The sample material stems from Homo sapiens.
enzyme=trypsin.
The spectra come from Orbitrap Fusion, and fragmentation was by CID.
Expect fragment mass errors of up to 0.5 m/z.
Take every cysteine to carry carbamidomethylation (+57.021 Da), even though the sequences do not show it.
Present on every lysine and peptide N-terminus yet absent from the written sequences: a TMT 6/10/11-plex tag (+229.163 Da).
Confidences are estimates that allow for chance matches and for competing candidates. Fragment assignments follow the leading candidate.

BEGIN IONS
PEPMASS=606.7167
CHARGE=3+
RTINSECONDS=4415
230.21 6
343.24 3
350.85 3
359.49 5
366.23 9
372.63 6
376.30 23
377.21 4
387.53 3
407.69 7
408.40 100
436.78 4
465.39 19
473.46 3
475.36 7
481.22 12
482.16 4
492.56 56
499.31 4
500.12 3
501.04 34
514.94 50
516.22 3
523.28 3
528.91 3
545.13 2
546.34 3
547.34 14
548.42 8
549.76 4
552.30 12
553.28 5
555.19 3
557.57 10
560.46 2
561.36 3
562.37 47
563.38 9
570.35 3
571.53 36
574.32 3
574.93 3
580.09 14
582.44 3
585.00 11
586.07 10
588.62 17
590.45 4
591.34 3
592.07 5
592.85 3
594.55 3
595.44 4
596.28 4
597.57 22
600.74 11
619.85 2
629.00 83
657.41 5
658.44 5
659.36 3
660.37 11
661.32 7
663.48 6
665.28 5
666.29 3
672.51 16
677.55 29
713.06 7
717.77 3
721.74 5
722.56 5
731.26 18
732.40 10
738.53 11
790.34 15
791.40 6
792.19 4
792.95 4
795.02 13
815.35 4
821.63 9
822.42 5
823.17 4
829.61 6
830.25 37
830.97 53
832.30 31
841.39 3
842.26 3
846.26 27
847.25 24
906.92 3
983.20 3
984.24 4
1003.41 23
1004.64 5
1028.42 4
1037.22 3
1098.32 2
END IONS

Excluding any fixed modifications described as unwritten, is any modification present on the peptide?
The answer is no.

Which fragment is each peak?
y1 +K at 376.30 | y2 +V at 475.36 | y3 +S at 562.37 | y4 +D at 677.55 | y5 +I at 790.34 | y8 +GGV at 1003.41 | y10++ +KD at 738.53 | b1 +I at 343.24 | b3++ +KD at 408.40 | b6++ +GGV at 514.94 | b7++ +I at 571.53 | b8++ +D at 629.00 | y4-NH3 at 660.37 | b9++ or a2 at 672.51 | precursor-H2O+++ at 600.74 | y1 M+1 at 377.21 | y3 M+1 at 563.38 | y5 M+1 at 791.40

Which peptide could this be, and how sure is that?
IKDGGVIDSVK
Est. probability: 99%
Alternatives: none in contention

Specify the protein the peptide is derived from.
PDZ domain-containing protein GIPC2 (GIPC2, Q8TF65), residues 144 to 154.